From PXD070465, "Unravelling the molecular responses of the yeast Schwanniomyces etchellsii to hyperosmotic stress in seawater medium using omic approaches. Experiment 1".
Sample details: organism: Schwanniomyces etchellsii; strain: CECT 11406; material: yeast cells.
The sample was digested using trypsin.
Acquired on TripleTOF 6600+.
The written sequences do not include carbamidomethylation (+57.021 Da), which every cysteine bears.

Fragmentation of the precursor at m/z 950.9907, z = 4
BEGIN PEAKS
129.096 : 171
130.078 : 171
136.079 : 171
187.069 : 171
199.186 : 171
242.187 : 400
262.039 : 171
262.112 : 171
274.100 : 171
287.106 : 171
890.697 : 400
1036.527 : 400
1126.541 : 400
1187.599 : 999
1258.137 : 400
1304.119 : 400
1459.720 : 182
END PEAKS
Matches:
1. LKPGEELPTYTGPYIDVRDVAEAHLVAFEKEDAK (0.60)
Fragment assignments: 242.187 [b2], 890.697 [y32^4], 1036.527 [y9], 1258.137 [b23^2]